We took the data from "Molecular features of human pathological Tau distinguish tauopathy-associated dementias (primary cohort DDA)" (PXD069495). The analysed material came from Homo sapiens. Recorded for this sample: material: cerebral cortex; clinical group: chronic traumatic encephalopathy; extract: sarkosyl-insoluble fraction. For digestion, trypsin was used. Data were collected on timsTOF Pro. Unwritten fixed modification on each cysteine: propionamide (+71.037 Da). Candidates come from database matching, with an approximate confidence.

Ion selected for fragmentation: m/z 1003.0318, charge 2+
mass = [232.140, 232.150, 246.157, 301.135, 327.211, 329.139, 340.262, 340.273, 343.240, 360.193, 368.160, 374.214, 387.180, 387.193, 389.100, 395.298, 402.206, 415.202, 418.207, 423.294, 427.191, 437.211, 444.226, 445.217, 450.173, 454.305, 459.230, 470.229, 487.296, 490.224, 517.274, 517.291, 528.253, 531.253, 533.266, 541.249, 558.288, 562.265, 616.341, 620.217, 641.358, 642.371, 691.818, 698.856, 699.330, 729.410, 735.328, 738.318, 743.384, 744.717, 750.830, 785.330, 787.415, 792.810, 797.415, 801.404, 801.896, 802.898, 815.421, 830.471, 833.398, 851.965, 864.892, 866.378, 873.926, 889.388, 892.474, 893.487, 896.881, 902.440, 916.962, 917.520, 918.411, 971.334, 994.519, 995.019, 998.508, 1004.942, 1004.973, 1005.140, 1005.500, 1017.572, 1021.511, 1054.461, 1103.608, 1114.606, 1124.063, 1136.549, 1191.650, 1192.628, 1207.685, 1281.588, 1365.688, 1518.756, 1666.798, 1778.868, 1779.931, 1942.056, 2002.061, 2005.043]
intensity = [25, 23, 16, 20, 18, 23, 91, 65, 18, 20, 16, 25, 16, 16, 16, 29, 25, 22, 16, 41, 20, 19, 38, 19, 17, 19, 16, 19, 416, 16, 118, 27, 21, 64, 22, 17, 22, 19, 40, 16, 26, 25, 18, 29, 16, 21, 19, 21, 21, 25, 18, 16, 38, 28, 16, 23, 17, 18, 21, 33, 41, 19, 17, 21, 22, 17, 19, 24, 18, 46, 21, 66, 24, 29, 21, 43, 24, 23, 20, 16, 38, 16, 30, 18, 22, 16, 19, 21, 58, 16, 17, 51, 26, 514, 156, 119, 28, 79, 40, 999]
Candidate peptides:
* IILM(+15.99)PGCSSVSTLVAEAAR (confidence 0.99)
Modifications: oxidation on M4; Explained intensity: 58%; Bonds covered: 11 of 18; From protein: Gamma-aminobutyric acid type B receptor subunit 1 (GABBR1, Q9UBS5); Protein positions: 240-258; Taxon: Homo sapiens; Measured neutral mass: 2004.049 Da; Order not shown by the fragments: P5-G6, S9-V10, T12-L13, A15-A17, A18-R19
Peaks accounted for:
246.16 → y2
340.26 → b3
374.21 → internal ILM(+15.99)
415.20 → internal LM(+15.99)PG
423.29 → b4-CH4SO
487.30 → b4
517.27 → y5
616.34 → y6
641.36 → b6
797.42 → b7-H2O
801.40 → y16-CH4SO++
815.42 → b7
830.47 → y8
833.40 → y16++
902.44 → b8
917.52 → y9
994.52 → precursor-NH3++
995.02 → precursor-NH3++ iso1
1103.61 → y11
1518.76 → y15
1778.87 → y17
2005.04 → precursor